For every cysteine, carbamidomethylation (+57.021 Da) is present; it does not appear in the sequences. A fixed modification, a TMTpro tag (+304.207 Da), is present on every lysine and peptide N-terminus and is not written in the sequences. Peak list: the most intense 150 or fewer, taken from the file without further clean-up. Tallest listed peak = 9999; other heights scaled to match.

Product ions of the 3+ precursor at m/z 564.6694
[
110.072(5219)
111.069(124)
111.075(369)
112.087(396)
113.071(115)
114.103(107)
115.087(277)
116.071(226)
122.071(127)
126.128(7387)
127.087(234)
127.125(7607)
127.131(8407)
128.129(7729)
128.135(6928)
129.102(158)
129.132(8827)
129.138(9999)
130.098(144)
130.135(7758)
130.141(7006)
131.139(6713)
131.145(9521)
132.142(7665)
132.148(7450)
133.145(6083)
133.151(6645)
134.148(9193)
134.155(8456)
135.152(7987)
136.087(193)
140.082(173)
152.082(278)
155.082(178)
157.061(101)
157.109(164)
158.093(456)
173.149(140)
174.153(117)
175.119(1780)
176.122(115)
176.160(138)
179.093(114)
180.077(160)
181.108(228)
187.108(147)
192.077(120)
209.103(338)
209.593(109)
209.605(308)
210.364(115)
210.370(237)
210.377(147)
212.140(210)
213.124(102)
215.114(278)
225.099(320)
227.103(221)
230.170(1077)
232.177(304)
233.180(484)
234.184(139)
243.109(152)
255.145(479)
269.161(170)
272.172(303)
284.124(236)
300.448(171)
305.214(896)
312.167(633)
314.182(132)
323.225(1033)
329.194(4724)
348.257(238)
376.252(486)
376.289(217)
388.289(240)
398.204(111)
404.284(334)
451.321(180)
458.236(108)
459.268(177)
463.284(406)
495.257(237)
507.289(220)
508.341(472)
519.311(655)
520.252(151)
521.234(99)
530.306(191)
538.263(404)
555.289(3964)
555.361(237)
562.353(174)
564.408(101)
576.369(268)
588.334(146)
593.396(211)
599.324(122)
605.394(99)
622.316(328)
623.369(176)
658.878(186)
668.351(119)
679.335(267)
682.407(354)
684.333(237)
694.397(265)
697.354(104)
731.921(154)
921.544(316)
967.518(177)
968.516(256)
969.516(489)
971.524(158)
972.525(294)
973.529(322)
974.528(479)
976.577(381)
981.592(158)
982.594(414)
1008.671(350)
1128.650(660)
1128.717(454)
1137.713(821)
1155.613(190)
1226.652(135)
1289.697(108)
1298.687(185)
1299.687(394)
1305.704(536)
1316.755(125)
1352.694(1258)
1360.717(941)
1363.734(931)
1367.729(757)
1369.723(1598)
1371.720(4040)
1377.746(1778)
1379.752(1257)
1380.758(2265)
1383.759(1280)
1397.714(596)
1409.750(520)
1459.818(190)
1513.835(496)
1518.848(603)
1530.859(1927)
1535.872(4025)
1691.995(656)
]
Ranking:
1. ASLKEPEGPR, 99%
PTMs: only the fixed ones | Molecular formula: C62[13C]14H128N16[15N]4O22 | Explained intensity: 76% | Bonds covered: 9 of 9 | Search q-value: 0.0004 | Protein: Probable cysteine--tRNA ligase, mitochondrial (CARS2, Q9HA77) | Location: 436-445 | Stretches of unproven order: none
Ion assignments: 175.119 (y1+) | 272.172 (y2+) | 329.194 (y3+) | 458.236 (y4+) | 555.289 (y5+) | 684.333 (y6+) | 1316.755 (y9+) | 658.878 (y9++) | 376.252 (b1+) | 463.284 (b2+) | 576.369 (b3+) | 1008.671 (b4+) | 1137.713 (b5+) | 682.407 (b7++) | 157.109 (y1-H2O+) | 158.093 (y1-NH3+) | 255.145 (y2-NH3+) | 312.167 (y3-NH3+) | 538.263 (y5-NH3+) | 348.257 (a1+) | 1691.995 (p+) | 284.124 (int PEG) | 112.087 (imm. R-NH3) | 305.214 (cleaved tag) | 126.128 (reporter) | 127.125 (reporter) | 127.131 (reporter) | 128.129 (reporter) | 128.135 (reporter) | 129.132 (reporter) | 129.138 (reporter) | 130.135 (reporter) | 130.141 (reporter) | 131.139 (reporter) | 131.145 (reporter) | 132.142 (reporter) | 132.148 (reporter) | 133.145 (reporter) | 133.151 (reporter) | 134.148 (reporter) | 134.155 (reporter) | 135.152 (reporter) | 176.122 (y1+ iso1)

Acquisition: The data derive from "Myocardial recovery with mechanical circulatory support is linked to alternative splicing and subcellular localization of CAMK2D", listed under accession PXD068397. Species sampled: Homo sapiens. Proteins were subjected to digestion with trypsin. Instrument for these spectra: Q Exactive HF-X. Charge deconvolution was applied to those fragments whose charge was readable.